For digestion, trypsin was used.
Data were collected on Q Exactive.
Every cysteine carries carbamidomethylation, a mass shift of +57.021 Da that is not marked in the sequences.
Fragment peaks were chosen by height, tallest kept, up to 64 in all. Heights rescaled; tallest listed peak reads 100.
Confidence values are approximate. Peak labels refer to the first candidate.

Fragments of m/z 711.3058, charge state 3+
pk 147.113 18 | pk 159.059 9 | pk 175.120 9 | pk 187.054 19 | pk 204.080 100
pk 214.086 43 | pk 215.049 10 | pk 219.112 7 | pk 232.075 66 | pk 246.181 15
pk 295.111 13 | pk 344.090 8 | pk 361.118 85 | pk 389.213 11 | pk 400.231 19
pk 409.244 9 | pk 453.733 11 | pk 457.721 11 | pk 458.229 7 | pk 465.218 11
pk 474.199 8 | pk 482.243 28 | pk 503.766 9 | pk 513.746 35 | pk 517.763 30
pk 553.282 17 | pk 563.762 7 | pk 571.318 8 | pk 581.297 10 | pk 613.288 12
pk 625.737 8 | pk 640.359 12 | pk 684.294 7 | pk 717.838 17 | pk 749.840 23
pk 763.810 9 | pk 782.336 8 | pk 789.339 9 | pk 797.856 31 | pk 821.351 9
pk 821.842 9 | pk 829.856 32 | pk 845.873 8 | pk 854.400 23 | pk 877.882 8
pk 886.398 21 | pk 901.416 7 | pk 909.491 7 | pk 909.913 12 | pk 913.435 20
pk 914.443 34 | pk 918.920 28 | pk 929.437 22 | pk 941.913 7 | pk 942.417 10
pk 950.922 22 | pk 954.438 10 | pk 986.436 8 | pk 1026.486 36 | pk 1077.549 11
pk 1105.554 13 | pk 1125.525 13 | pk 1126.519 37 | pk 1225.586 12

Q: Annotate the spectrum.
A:
mz,ion
147.113,y1 +K
246.181,y2 +V
409.244,y3 +Y
1225.586,y9
613.288,y9²⁺
749.840,y12²⁺ +GTD
829.856,y13²⁺ +C
886.398,y14²⁺ +L
950.922,y15²⁺ +E
986.436,y16²⁺ +A
232.075,b2 +CA
361.118,b3 +E
474.199,b4 +L
909.491,y7-CH4SO
581.297,y9-CH4SO²⁺
717.838,y12-CH4SO²⁺
797.856,y13-CH4SO²⁺
821.351,y13-NH3²⁺
854.400,y14-CH4SO²⁺
877.882,y14-NH3²⁺
918.920,y15-CH4SO²⁺
941.913,y15-H2O²⁺
954.438,y16-CH4SO²⁺
204.080,a2
942.417,y15-H2O²⁺ isotope

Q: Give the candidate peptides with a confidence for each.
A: CAELCGTDHDRM(ox)NFYVK [99%]

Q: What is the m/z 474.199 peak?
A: Ion b4 is the peak at m/z 474.199: the first 4 residues (CAEL), charge 1+.

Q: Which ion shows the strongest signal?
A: The peak at m/z 204.080 comes from a2, that is, the first 2 residues (CA), charge 1+, minus CO.